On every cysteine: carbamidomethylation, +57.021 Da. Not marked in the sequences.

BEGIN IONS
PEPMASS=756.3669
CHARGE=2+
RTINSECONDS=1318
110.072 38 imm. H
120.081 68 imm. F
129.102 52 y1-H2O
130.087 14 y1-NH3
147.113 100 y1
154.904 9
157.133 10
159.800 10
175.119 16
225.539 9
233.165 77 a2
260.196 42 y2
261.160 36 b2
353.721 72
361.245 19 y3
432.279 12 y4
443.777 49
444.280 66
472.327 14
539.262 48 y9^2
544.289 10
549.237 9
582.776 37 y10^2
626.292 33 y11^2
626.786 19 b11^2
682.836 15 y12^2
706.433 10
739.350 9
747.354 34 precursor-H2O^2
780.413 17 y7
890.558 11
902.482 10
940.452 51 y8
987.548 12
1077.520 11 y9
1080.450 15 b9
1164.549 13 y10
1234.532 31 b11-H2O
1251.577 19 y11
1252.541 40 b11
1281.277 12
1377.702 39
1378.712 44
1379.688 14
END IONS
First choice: FLSSHCYNAATIK
ID confidence: 99%
Mods: only the fixed ones | Molecular formula: C67H102N18O20S | Share of listed intensity explained: 66% | Organism: Homo sapiens | Neutral mass: 1510.719 Da

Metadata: The sample is from Homo sapiens. The sample: run type: fraction series; strain: MHCC97H; material: cells; health: hepatocellular carcinoma; method: Q Exactive, data-dependent LC-MS/MS; fraction: fraction 11. Ions fragmented via HCD.